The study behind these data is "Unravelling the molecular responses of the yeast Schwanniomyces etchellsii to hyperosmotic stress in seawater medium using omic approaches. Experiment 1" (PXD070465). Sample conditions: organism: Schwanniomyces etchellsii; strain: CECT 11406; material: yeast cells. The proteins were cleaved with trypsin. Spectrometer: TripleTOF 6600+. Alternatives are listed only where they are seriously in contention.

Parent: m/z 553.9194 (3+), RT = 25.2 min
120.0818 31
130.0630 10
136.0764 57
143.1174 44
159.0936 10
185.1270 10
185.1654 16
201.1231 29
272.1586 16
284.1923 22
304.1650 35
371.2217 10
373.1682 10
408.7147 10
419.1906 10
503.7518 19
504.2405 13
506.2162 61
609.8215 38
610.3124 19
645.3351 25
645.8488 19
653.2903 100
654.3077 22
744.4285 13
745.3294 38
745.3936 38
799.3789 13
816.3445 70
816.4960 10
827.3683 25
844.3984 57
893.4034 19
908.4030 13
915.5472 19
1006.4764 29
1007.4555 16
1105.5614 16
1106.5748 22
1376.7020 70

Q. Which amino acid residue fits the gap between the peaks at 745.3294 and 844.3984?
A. Subtraction gives 99.0690, which matches the residue mass of valine (V) (99.0684).

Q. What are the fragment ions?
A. 653.29 y5, 816.34 y6, 506.22 y4, 844.40 b6, 136.08 Imm-Y, 745.33 b5, 304.17 y2, 120.08 Imm-F, 827.37 b6-NH3, 1007.46 b7, 504.24 b7 2+, 159.09 Imm-W, 373.17 b5 2+, 419.19 y3

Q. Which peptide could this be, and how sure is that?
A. WDKWEVYFSDER - 99%